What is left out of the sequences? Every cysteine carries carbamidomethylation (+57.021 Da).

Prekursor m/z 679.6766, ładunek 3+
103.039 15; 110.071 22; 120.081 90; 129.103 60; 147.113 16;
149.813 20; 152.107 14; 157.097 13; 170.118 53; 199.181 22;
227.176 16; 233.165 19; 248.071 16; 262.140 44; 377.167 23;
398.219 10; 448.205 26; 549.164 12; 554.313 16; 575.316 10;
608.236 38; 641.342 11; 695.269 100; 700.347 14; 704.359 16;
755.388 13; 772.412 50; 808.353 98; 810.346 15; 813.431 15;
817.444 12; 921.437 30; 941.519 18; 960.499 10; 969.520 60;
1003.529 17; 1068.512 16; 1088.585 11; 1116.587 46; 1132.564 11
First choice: GVLFHSGGK(hib)FILSCADDK
Assignment confidence: strong
PTMs: hydroxyisobutyrylation on K9 | Chemical formula: C91H141N23O28S | Monoisotopic mass: 2036.0037 Da | Bond coverage: 13 of 17 | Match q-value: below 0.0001 | Protein: Platelet-activating factor acetylhydrolase IB subunit beta (Pafah1b1, P63005) | Order not shown by the fragments: G1-V2, L3-H5
Fragment assignments: 695.269 is y6 | 808.353 is y7 | 120.081 is immonium F | 969.520 is b9 | 129.103 is a2 | 1116.587 is b10 | 262.140 is y2 | 608.236 is y5 | 921.437 is y8 | 448.205 is y4 | 377.167 is y3 | 199.181 is IL-CO internal | 110.071 is immonium H | 941.519 is a9 | 147.113 is y1 | 554.313 is b5 | 1068.512 is y9 | 248.071 is SC internal | 227.176 is IL internal | 157.097 is b2 | 755.388 is b8 | 1088.585 is a10 | 641.342 is b6 | 398.219 is LFH internal

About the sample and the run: Organism(s): Mus musculus. enzyme=trypsin. Setup: Q Exactive Plus, HCD.